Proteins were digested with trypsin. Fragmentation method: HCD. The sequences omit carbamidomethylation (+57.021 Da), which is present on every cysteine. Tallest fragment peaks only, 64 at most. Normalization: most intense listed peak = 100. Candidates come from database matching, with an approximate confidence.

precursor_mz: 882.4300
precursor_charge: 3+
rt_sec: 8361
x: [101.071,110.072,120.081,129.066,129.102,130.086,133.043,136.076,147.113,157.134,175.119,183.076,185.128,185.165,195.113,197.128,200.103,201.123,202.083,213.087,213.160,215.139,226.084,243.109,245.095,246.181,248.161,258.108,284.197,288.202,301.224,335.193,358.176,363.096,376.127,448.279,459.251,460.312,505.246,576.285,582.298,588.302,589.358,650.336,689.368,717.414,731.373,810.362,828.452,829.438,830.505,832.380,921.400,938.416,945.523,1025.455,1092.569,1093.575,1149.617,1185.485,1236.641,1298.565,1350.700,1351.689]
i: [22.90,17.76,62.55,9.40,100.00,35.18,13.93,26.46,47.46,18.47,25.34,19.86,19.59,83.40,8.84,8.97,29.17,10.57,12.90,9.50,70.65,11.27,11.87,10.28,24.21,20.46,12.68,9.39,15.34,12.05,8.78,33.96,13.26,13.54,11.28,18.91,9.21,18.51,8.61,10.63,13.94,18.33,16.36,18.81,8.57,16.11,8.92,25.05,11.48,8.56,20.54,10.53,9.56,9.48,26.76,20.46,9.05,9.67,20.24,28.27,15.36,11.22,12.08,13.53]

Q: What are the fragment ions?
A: y1 +K = 147.113; y2 +T = 248.161; y3 +S = 335.193; y4 +I = 448.279; y6 +SD = 650.336; y7 +C = 810.362; y8 +Q = 938.416; y9 +S = 1025.455; y10 +C = 1185.485; y11 +I = 1298.565; b4 = 459.251; b5 +E = 588.302; b7 +PM(ox) = 832.380; b10^2 +LFA = 582.298; y1-H2O = 129.102; y1-NH3 = 130.086; y8-NH3 = 921.400; internal PM(ox)L = 358.176; internal CSD = 363.096; internal CSQ = 376.127; internal PM(ox)LF = 505.246; internal PM(ox)LFA = 576.285; internal PM(ox)LFAL = 689.368; imm(Q) = 101.071; imm(F) = 120.081; imm(C(cam)) = 133.043

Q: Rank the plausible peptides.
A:
- TTKQEPM(ox)LFALAICSQCSDISTK | 99%

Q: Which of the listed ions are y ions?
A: y1, y2, y3, y4, y6, y7, y8, y9, y10 and y11.

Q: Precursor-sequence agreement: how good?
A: Calculated m/z 882.4255 implies an error of +5.1 ppm.